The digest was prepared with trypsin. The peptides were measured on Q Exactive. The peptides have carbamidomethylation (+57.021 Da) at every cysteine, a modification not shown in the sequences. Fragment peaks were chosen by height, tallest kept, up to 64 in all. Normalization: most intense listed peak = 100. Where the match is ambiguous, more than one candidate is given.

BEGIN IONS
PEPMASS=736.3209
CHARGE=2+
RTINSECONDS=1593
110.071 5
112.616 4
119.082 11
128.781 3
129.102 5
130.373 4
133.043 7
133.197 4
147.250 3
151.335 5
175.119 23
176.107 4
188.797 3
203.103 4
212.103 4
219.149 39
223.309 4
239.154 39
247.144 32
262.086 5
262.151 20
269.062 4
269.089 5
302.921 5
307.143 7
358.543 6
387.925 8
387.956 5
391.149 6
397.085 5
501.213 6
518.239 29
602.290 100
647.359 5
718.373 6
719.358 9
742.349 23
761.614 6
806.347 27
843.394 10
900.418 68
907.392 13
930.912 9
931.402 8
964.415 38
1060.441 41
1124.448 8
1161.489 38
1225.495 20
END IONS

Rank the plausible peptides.
VFTCGTGM(+15.99)PNESR
Probability correct: 99%
Lower-ranked matches: -

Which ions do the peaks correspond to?
- 175.119: y1 +R
- 262.151: y2 +S
- 602.290: y5 +PNE
- 806.347: y7 +GM(+15.99)
- 907.392: y8 +T
- 964.415: y9 +G
- 1124.448: y10 +C
- 1225.495: y11 +T
- 247.144: b2 +VF
- 742.349: y7-CH4SO
- 843.394: y8-CH4SO
- 900.418: y9-CH4SO
- 1060.441: y10-CH4SO
- 1161.489: y11-CH4SO
- 219.149: a2
- 212.103: internal-PN
- 262.086: internal-TC
- 133.043: Imm-C(cam)